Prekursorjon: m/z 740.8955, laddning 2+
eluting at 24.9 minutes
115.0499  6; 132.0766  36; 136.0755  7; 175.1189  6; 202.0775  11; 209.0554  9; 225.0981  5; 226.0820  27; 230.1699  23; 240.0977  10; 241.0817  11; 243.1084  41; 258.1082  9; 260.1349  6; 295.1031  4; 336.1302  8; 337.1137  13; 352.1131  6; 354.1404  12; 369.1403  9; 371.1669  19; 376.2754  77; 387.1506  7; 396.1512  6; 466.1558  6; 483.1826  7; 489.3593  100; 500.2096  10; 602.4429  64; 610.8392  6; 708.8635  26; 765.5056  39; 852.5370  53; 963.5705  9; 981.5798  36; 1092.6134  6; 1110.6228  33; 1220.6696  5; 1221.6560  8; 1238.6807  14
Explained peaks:
y_1 +K[TMT6plex]: 376.2754
y_2 +L: 489.3593
y_3 +I: 602.4429
y_4 +Y: 765.5056
y_5 +S: 852.5370
y_6 +E: 981.5798
y_7 +E: 1110.6228
y_8 +Q: 1238.6807
b_2 +NQ: 243.1084
b_3 +Q: 371.1669
b_4 +E: 500.2096
y_6-H2O: 963.5705
y_7-H2O: 1092.6134
y_8-H2O: 1220.6696
y_8-NH3: 1221.6560
y_8-H2O²⁺: 610.8392
b_2-H2O: 225.0981
b_2-NH3: 226.0820
b_3-NH3: 354.1404
b_4-NH3: 483.1826
int(QE-H2O): 240.0977
int(QE): 258.1082
int(QEE-H2O): 369.1403
int(QEE): 387.1506
Imm-Y: 136.0755
intact tag: 230.1699
Top hit: NQQEESYILK[TMT6plex]
Estimated confidence: 99%
Other candidates: none
Calculated mass: 1479.7772 Da | Bond coverage: 8 of 9 | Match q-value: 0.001 | Precursor neutral mass: 1479.776 Da | Order not shown by the fragments: N1-Q2

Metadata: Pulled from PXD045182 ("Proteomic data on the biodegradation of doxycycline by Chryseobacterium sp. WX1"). This one is from Chryseobacterium sp. P567. The sample: strain: WX1; material: cells; time: 24 h; medium: doxycycline degradation medium. The protein sample was treated with trypsin for digestion. The fragmentation method was HCD, and the measurements were made on Orbitrap Exploris 480.